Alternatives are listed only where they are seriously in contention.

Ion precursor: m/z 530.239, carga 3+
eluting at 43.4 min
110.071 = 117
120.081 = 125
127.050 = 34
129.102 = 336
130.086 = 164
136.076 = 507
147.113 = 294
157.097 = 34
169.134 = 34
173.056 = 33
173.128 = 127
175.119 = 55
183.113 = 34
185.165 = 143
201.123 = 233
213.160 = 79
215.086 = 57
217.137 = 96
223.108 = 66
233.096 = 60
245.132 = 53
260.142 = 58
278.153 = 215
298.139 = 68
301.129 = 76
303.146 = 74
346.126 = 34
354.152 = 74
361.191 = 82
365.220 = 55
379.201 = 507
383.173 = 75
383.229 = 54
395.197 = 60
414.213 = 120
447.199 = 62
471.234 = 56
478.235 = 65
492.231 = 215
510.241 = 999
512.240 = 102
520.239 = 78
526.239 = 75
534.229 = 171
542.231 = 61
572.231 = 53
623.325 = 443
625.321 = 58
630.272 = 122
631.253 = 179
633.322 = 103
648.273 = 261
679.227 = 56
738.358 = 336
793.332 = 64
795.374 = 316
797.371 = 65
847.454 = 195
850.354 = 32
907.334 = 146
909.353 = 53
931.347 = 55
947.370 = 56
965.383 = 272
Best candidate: LYHGC[+57.0215]YGDIMTMK (confident, 99%)
Modifications: carbamidomethylation on C5; Monoisotopic mass: 1587.6884 Da; Bond coverage: 9 of 12; Protein: Lysozyme g-like protein 2 (LYG2, Q86SG7); Position in protein: 35-47; Organism: Homo sapiens; Order not fixed by the main ion series: L1-H3, C5-Y6
Ions assigned:
110.071 = 117 (immonium H)
120.081 = 125 (none)
127.050 = 34 (none)
129.102 = 336 (y1-H2O)
130.086 = 164 (y1-NH3)
136.076 = 507 (immonium Y)
147.113 = 294 (y1)
157.097 = 34 (none)
169.134 = 34 (none)
173.056 = 33 (internal-GD)
173.128 = 127 (none)
175.119 = 55 (none)
183.113 = 34 (none)
185.165 = 143 (none)
201.123 = 233 (none)
213.160 = 79 (none)
215.086 = 57 (internal-MT-H2O)
217.137 = 96 (internal-IM-CO)
223.108 = 66 (none)
233.096 = 60 (internal-MT)
245.132 = 53 (internal-IM)
260.142 = 58 (y2-H2O)
278.153 = 215 (y2)
298.139 = 68 (none)
301.129 = 76 (internal-YH)
303.146 = 74 (none)
346.126 = 34 (none)
354.152 = 74 (none)
361.191 = 82 (y3-H2O)
365.220 = 55 (none)
379.201 = 507 (y3)
383.173 = 75 (none)
383.229 = 54 (none)
395.197 = 60 (none)
414.213 = 120 (b3)
447.199 = 62 (none)
471.234 = 56 (b4)
478.235 = 65 (none)
492.231 = 215 (y4-H2O)
510.241 = 999 (y4)
512.240 = 102 (none)
520.239 = 78 (none)
526.239 = 75 (none)
534.229 = 171 (none)
542.231 = 61 (none)
572.231 = 53 (none)
623.325 = 443 (y5)
625.321 = 58 (none)
630.272 = 122 (none)
631.253 = 179 (none)
633.322 = 103 (none)
648.273 = 261 (none)
679.227 = 56 (none)
738.358 = 336 (y6)
793.332 = 64 (none)
795.374 = 316 (y7)
797.371 = 65 (none)
847.454 = 195 (none)
850.354 = 32 (none)
907.334 = 146 (none)
909.353 = 53 (none)
931.347 = 55 (none)
947.370 = 56 (none)
965.383 = 272 (none)

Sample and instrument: Source organism: Homo sapiens. Cleavage enzyme: trypsin. MS/MS fragmentation: HCD.